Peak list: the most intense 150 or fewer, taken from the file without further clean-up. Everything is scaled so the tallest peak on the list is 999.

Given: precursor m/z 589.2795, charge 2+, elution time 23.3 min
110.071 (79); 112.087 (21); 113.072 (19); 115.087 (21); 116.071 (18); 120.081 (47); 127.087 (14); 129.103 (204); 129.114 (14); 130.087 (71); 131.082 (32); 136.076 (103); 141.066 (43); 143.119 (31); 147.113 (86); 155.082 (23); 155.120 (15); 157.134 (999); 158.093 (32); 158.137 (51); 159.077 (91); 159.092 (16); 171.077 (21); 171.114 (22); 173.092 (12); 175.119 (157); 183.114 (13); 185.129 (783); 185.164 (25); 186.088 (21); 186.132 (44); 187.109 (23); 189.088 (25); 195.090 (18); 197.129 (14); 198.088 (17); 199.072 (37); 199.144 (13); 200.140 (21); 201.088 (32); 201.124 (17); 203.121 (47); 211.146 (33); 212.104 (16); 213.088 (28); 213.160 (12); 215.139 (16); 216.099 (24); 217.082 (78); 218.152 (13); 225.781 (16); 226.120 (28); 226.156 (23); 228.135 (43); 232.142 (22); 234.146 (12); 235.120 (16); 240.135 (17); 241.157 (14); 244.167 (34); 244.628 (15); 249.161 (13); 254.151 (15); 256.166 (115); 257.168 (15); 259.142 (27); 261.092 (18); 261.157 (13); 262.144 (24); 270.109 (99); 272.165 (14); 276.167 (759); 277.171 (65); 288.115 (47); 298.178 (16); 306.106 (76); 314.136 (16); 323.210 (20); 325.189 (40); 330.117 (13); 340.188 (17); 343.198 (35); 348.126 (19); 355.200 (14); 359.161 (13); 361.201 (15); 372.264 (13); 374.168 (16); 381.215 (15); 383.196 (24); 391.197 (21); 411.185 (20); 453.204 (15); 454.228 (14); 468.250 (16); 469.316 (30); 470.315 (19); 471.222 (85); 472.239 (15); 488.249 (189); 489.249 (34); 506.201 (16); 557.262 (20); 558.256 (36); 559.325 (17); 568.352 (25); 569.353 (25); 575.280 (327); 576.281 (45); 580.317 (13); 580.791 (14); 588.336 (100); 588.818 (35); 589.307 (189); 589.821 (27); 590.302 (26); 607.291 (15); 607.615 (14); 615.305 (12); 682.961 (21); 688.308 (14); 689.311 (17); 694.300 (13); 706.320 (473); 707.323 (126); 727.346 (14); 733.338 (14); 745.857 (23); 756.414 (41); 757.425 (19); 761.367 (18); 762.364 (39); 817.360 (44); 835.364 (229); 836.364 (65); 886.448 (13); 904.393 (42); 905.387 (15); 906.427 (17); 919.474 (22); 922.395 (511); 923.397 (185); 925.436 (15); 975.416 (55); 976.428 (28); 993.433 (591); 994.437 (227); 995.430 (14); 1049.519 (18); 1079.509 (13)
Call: ALASEMSPDTR, probability 0.99
Calculated mass: 1176.5445 Da; Intensity explained: 71%; Cleavages seen: 9 of 10
Peaks accounted for:
| m/z | ion |
|---|---|
| 157.134 | a2 |
| 185.129 | b2 |
| 276.167 | y2 |
| 993.433 | y9 |
| 922.395 | y8 |
| 706.320 | y6 |
| 575.280 | y5 |
| 835.364 | y7 |
| 994.437 | y9 isotope |
| 488.249 | y4 |
| 923.397 | y8 isotope |
| 175.119 | y1 |
| 707.323 | y6 isotope |
| 256.166 | b3 |
| 159.077 | int. AS |
| 471.222 | y4-NH3 |
| 217.082 | int. SE |
| 836.364 | y7 isotope |
| 277.171 | y2 isotope |
| 975.416 | y9-H2O |
| 158.137 | a2 isotope |
| 576.281 | y5 isotope |
| 817.360 | y7-H2O |
| 186.132 | b2 isotope |
| 141.066 | int. AS-H2O |
| 904.393 | y8-H2O |
| 325.189 | b4-H2O |
| 199.072 | int. SE-H2O |
| 558.256 | y5-NH3 |
| 343.198 | b4 |
| 489.249 | y4 isotope |
| 158.093 | y1-NH3 |
| 131.082 | int. AS-CO |
| 976.428 | y9-H2O isotope |
| 213.088 | int. PD |
| 259.142 | y2-NH3 |
| 189.088 | int. SE-CO |
| 391.197 | y3 |
| 112.087 | imm. R-NH3 |
| 348.126 | int. SEM |
| 261.092 | int. EM |
| 374.168 | y3-NH3 |
| 314.136 | int. PDT |
| 257.168 | b3 isotope |
| 472.239 | b5 |
| 129.114 | imm. R |
| 454.228 | b5-H2O |
| 688.308 | y6-H2O |

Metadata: enzyme=trypsin. Note that fragmentation was by HCD.